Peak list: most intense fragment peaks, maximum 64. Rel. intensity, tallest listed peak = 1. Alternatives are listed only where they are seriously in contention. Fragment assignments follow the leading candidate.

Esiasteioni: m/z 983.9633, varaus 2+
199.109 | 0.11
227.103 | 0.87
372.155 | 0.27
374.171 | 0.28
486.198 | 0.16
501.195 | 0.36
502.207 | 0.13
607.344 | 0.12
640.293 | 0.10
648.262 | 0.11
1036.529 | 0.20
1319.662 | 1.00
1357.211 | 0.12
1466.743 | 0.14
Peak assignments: 1319.66 (y11) | 227.10 (internal-PE) | 501.20 (b4) | 374.17 (internal-PEF) | 372.16 (b3) | 1036.53 (y9) | 486.20 (internal-PWSD) | 607.34 (y5) | 199.11 (internal-PE-CO) | 648.26 (b5)
Candidates, best first:
1. (pyro)-QYPEFPWSDVQAEIFK	good, 90%
Monoisotopic mass: 1965.9149 Da
Precursor mass error: -1.4 ppm
Share of listed intensity explained: 88%
Backbone bonds with an ion: 5 of 15
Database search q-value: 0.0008
Protein: Tubulin--tyrosine ligase-like protein 12 (Ttll12, Q3UDE2)
Position in protein: 533-548
Measured neutral mass: 1965.912 Da
Stretches of unproven order: Q1-P3, P6-W7, S8-Q11, A12-K16

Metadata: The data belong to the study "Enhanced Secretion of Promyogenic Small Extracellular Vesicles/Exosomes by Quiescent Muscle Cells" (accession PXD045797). The sample was sourced from Mus musculus. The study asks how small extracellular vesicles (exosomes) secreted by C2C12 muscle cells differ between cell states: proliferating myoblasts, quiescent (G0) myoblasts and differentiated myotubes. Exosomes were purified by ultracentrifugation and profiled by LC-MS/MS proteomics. Recorded for this sample: strain: C2C12A2 myoblast subclone; material: small extracellular vesicles (exosomes) from culture supernatant; extract: ultracentrifugation exosome pellet, SDS-PAGE in-gel trypsin digest. Cleaved with trypsin. Setup: Orbitrap Exploris 240, HCD.